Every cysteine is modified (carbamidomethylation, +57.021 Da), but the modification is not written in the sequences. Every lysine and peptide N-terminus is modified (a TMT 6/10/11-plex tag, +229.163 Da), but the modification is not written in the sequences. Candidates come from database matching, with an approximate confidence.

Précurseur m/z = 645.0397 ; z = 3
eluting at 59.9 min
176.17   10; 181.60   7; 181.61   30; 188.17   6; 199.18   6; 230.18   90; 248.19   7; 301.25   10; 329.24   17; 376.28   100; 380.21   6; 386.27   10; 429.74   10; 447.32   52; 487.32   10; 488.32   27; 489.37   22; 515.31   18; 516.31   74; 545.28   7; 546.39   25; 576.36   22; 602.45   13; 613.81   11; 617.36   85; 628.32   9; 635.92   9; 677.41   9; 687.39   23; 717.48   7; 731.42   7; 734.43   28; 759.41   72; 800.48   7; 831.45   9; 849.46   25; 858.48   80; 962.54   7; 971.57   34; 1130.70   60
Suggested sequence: EGETLVLLDGTEAK
Confidence: 99%
Runners-up: nothing close
Formula: C79[13C]8H147N17[15N]2O29
Calculated monoisotopic mass: 1932.0821 Da
Explained intensity: 43%
Cleavages seen: 10 of 13
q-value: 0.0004
Order not fixed by the main ion series: E1-E3, T4-L5
Fragment matches:
| m/z | ion |
|---|---|
| 376.28 | y1 |
| 447.32 | y2 |
| 545.28 | b3 |
| 576.36 | y3 |
| 628.32 | b4-H2O |
| 677.41 | y4 |
| 731.42 | a5 |
| 734.43 | y5 |
| 759.41 | b5 |
| 831.45 | y6-H2O |
| 849.46 | y6 |
| 858.48 | b6 |
| 962.54 | y7 |
| 971.57 | b7 |

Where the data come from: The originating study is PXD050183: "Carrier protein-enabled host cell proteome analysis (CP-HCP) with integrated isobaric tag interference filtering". Sampled organism(s): Escherichia coli. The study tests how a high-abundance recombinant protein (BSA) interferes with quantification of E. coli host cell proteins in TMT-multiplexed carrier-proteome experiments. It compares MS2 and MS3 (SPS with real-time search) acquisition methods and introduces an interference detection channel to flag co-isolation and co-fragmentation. Experimental condition: strain: DH5-alpha; material: cell lysate digest; medium: LB broth. Proteins were cut into peptides with trypsin. Instrument used: Orbitrap Fusion. Fragmentation used: HCD.